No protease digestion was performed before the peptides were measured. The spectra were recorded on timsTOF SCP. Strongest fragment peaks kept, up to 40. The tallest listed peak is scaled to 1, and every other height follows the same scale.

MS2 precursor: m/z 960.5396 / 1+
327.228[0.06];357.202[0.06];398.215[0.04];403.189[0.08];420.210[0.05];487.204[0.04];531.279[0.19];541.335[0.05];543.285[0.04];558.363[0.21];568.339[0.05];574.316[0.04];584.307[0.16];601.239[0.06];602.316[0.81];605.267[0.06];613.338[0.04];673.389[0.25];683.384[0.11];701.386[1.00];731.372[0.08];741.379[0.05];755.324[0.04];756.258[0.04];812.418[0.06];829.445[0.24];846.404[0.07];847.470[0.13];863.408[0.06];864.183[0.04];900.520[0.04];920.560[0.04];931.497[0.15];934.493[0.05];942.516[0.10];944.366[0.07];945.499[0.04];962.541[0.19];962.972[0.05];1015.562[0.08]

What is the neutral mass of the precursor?
Evaluating 1 × (m/z − 1.00728) gives 959.532 Da.

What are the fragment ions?
y5 at 558.363 | y6 at 673.389 | b5 at 531.279 | b6 at 602.316 | b7 at 701.386 | b8 at 829.445 | y5-17 at 541.335 | b6-18 at 584.307 | b8-17 at 812.418 | a6 at 574.316

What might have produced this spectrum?
  SSIDKAVQL | confident

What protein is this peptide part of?
Sterol regulatory element-binding protein 1 (SREBF1, P36956), residues 963 to 971.

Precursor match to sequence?
Calculated m/z: 960.5360; error: +3.7 ppm.

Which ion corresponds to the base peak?
m/z 701.386 = b7; the first 7 residues (SSIDKAV), charge 1+.

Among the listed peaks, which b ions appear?
b5, b6, b7 and b8.